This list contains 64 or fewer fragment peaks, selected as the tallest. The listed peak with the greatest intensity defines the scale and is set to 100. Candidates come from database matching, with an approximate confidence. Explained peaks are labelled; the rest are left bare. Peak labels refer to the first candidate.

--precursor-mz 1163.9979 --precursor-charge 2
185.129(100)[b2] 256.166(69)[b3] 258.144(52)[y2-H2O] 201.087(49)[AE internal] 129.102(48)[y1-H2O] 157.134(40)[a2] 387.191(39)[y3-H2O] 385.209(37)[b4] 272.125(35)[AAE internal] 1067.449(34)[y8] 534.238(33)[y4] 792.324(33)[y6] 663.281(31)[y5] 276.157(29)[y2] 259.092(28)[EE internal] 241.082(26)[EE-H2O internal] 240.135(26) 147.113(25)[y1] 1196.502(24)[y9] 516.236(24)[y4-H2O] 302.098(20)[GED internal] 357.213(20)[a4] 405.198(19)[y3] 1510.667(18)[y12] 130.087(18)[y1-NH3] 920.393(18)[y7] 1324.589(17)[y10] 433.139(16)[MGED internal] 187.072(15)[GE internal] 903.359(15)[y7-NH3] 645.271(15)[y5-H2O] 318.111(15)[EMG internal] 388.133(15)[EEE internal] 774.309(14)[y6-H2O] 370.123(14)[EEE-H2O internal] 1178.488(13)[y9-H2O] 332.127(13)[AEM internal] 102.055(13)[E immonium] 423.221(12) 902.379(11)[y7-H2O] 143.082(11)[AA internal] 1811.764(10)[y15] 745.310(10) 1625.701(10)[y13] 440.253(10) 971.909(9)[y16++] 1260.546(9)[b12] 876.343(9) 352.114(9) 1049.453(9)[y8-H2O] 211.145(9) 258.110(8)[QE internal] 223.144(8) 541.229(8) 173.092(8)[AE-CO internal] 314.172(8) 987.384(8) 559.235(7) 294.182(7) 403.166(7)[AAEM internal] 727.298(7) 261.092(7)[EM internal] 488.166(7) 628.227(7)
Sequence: LAAEMGEDGEKEFQEEEEEK
Posterior probability: 99%
Modified residues: none; Theoretical neutral mass: 2325.9795 Da; Share of listed intensity explained: 88%; Residues the ladder does not order: L1-A2, G6-E7, G9-E10

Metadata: The fragmentation method was HCD. The sample consists of synthetic peptides.